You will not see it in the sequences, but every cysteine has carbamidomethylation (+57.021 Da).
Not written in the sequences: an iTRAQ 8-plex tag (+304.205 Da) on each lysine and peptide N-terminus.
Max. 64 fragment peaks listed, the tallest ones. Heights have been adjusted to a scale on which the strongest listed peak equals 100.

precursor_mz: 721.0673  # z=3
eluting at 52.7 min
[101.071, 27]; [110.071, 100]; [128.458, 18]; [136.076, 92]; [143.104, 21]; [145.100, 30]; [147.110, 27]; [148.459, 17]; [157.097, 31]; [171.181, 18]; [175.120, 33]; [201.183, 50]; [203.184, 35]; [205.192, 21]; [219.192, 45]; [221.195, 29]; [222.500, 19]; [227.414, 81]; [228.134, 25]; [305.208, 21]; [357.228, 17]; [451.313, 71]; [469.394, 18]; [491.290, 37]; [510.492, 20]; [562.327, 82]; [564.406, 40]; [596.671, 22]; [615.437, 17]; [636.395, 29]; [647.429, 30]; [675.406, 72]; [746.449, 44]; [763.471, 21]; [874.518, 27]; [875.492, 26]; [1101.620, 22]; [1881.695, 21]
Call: WAIAQLNYADM(ox)LK (99%)
Elemental formula: C85[13C]14H157N23[15N]2O26S | Cleavages seen: 8 of 12 | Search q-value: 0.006 | Order taken from the database: L6-N7, Y8-M11
Peak assignments:
101.071  imm Q
136.076  imm Y
451.313  y1
491.290  b1
562.327  b2
564.406  y2
647.429  a3
675.406  b3
746.449  b4
874.518  b5
1101.620  b7

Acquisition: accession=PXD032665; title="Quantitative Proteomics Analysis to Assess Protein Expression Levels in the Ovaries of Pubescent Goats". The material is from Capra hircus. Sample conditions: strain: Anhui white goat; material: ovary; itraq mix: prepubertal and pubertal ovaries. The peptides come from proteins digested with trypsin. Analysis was carried out on Q Exactive HF.